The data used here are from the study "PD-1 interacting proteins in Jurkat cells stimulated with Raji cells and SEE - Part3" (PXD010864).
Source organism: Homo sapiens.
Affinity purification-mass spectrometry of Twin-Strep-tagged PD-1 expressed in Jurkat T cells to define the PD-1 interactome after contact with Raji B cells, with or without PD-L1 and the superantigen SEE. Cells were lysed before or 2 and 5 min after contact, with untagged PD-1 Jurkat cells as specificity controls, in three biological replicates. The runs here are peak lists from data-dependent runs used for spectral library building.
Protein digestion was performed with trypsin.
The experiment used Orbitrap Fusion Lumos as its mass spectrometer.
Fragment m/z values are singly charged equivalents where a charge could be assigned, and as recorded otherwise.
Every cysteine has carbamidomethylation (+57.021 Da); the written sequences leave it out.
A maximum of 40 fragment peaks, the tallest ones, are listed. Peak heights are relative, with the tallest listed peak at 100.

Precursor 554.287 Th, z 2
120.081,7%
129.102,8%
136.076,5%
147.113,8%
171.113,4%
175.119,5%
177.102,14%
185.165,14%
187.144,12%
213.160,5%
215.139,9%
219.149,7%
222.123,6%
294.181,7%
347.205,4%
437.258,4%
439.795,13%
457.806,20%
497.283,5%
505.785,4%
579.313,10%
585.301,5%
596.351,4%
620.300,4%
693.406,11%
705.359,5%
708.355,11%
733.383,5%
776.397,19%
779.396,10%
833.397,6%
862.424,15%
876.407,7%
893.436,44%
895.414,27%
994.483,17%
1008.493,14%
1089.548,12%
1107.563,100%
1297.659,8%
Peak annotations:
| m/z | ion |
|---|---|
| 120.08 | immonium F |
| 129.10 | y1-H2O |
| 147.11 | y1 |
| 187.14 | a2 |
| 215.14 | b2 |
| 294.18 | y2 |
| 579.31 | y5 |
| 708.36 | y6 |
| 779.40 | y7 |
| 876.41 | y8-NH3 |
| 893.44 | y8 |
| 994.48 | y9 |
| 1107.56 | prec |
Putative IDs:
1. LTNAEGVEFK, probability 99%
Modifications: none | Explained intensity: 51% | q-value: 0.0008 | Species: Homo sapiens | Neutral mass: 1106.559 Da | Order not fixed by the main ion series: G6-E8